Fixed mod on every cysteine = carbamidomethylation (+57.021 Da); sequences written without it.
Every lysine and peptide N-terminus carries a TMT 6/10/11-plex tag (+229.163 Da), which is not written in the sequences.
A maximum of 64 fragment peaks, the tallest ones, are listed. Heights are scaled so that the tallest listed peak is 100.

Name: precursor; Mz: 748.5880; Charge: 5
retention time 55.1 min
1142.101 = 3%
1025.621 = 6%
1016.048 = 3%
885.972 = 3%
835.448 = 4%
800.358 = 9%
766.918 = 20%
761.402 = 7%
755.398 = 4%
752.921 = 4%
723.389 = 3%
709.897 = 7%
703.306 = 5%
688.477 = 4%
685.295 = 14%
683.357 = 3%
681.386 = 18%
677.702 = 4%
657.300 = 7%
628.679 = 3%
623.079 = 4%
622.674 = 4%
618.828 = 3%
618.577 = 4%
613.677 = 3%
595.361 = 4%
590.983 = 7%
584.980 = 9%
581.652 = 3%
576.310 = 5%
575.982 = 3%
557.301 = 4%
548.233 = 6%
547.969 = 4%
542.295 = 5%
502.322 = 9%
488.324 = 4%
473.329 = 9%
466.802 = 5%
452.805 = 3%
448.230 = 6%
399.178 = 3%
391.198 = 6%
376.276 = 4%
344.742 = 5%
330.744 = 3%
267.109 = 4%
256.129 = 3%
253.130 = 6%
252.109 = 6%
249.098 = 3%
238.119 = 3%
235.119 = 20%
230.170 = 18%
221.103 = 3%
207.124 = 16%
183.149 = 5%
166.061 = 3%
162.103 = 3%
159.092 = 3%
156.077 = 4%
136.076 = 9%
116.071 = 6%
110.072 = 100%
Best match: TKPFAWGDGNHTLFHNPHVNPLPTGYEHP - very strong
Elemental formula: C168[13C]8H250N44[15N]2O45
Theoretical neutral mass: 3737.8897 Da
Precursor mass error: +3.7 ppm
Protein match: Cytochrome c oxidase subunit 6A2, mitochondrial (Cox6a2, P43023)
Location: 69-97
Neutral mass: 3737.904 Da
Order not fixed by the main ion series: T1-K2, P3-F4, G7-D8, P17-L22, T24-E27
Fragment ions:
1142.101 = 3% <unassigned>
1025.621 = 6% <unassigned>
1016.048 = 3% <b14²⁺>
885.972 = 3% <b12²⁺>
835.448 = 4% <b11²⁺>
800.358 = 9% <y7>
766.918 = 20% <b10²⁺>
761.402 = 7% <b16³⁺>
755.398 = 4% <unassigned>
752.921 = 4% <unassigned>
723.389 = 3% <b15³⁺>
709.897 = 7% <b9²⁺>
703.306 = 5% <y6>
688.477 = 4% <b2>
685.295 = 14% <y6-H2O>
683.357 = 3% <unassigned>
681.386 = 18% <b8²⁺>
677.702 = 4% <b14³⁺>
657.300 = 7% <unassigned>
628.679 = 3% <b13³⁺>
623.079 = 4% <unassigned>
622.674 = 4% <unassigned>
618.828 = 3% <unassigned>
618.577 = 4% <unassigned>
613.677 = 3% <unassigned>
595.361 = 4% <b6²⁺>
590.983 = 7% <b12³⁺>
584.980 = 9% <unassigned>
581.652 = 3% <unassigned>
576.310 = 5% <unassigned>
575.982 = 3% <unassigned>
557.301 = 4% <b11³⁺>
548.233 = 6% <internal PTGYE>
547.969 = 4% <unassigned>
542.295 = 5% <unassigned>
502.322 = 9% <b5²⁺>
488.324 = 4% <unassigned>
473.329 = 9% <unassigned>
466.802 = 5% <b4²⁺>
452.805 = 3% <unassigned>
448.230 = 6% <internal NPHV>
399.178 = 3% <internal FHN>
391.198 = 6% <unassigned>
376.276 = 4% <unassigned>
344.742 = 5% <b2²⁺>
330.744 = 3% <unassigned>
267.109 = 4% <internal EH>
256.129 = 3% <internal PTG>
253.130 = 6% <y2>
252.109 = 6% <internal NH>
249.098 = 3% <internal EH-H2O>
238.119 = 3% <internal PTG-H2O>
235.119 = 20% <y2-H2O>
230.170 = 18% <cleaved tag>
221.103 = 3% <unassigned>
207.124 = 16% <unassigned>
183.149 = 5% <unassigned>
166.061 = 3% <unassigned>
162.103 = 3% <unassigned>
159.092 = 3% <immonium W>
156.077 = 4% <unassigned>
136.076 = 9% <immonium Y>
116.071 = 6% <y1>
110.072 = 100% <immonium H>

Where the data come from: Origin (species): Mus musculus. The sample: material: skeletal muscle. Peptides were produced with trypsin as the protease. Run on Q Exactive HF.